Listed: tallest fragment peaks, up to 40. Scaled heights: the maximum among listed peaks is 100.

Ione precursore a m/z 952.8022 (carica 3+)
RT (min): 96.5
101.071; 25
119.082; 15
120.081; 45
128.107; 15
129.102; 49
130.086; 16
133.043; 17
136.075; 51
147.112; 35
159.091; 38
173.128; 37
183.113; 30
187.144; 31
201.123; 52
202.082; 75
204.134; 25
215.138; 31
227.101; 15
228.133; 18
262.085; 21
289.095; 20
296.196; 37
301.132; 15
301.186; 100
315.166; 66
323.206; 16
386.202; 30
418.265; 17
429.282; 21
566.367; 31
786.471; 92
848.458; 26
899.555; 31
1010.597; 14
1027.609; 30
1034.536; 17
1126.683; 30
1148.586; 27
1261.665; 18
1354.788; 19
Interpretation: not identified
Neutral mass: 2855.385 Da

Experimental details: Species listed for the study: Mycobacterium tuberculosis and Homo sapiens. Proteins digested by filter-aided sample preparation (FASP) with trypsin; shotgun LC-MS/MS on an Ultimate 3000 nano-LC coupled to a Q Exactive mass spectrometer, data-dependent acquisition. Sample details: extract: FASP tryptic digest. Proteins were subjected to digestion with trypsin. The spectra come from Q Exactive, and fragmentation was by HCD.